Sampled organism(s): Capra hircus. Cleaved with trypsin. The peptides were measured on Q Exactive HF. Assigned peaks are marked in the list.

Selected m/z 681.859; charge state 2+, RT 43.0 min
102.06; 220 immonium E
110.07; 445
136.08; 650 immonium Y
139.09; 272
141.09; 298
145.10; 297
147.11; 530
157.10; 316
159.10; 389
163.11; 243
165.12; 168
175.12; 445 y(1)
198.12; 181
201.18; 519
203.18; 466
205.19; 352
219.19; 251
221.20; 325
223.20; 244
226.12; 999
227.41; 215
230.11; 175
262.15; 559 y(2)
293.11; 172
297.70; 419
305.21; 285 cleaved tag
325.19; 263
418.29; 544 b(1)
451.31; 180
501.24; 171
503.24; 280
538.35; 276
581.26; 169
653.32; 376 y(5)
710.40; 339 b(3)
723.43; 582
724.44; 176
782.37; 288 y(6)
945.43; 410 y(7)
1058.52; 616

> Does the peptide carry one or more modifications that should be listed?
Yes; an iTRAQ 8-plex tag on the N-terminus.

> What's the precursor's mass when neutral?
Mass (neutral) 1361.703 Da, computed as (m/z − 1.00728) × 2.

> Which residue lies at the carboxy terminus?
R, that is, arginine.

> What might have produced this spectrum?
[iTRAQ8plex]-IYEYVESR
Estimated confidence: near certain, 98%

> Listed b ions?
b1 and b3.

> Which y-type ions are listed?
y1, y2, y5, y6 and y7.

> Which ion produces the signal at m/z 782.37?
Ion y(6) is the peak at m/z 782.37: the last 6 residues (EYVESR), charge 1+.

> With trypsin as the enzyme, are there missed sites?
Zero missed sites.